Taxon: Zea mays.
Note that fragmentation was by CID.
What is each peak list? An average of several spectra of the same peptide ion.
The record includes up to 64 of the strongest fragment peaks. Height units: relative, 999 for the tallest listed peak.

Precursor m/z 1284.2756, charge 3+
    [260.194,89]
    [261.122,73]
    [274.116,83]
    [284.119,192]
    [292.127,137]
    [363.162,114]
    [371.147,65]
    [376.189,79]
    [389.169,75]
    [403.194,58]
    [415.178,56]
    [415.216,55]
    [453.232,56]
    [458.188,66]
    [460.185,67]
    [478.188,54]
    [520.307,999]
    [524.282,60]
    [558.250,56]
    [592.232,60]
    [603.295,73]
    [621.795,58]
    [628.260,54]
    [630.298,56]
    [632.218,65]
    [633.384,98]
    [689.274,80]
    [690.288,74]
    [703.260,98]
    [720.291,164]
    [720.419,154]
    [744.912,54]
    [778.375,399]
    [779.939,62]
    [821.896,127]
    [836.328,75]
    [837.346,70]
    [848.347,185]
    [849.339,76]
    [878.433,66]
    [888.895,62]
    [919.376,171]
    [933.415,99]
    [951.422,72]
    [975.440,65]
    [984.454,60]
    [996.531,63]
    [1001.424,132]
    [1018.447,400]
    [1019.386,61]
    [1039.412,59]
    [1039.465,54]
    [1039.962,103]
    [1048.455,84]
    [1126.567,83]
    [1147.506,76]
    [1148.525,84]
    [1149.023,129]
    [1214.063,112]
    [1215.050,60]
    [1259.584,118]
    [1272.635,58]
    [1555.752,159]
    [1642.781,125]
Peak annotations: 260.194 (y2), 261.122 (int. PY), 274.116 (b2-H2O), 284.119 (int. PAD), 292.127 (b2), 363.162 (b3), 371.147 (int. SPAD), 415.216 (int. ATEL), 460.185 (b4-H2O), 478.188 (b4), 520.307 (y4), 592.232 (b5), 632.218 (b6-NH3), 633.384 (y5), 689.274 (int. PADFEE), 703.260 (b7-NH3), 720.291 (b7), 720.419 (y6), 778.375 (y13^2+), 821.896 (y14^2+), 848.347 (b8), 849.339 (b8 13C), 878.433 (y15^2+), 919.376 (b9), 996.531 (y8), 1001.424 (b10-NH3), 1018.447 (b10), 1214.063 (y21-H2O^2+), 1259.584 (b12), 1272.635 (y10), 1555.752 (y13), 1642.781 (y14)
ID: YQADNGAQAVQIFDSWATELSPADFEEFSLPYLK
Match probability: 0.99
Modified residues: none | Elemental formula: C177H252N40O57 | Monoisotopic mass: 3849.8050 Da | Intensity explained: 68% | Bonds covered: 18 of 33 | Protein's organism: Zea mays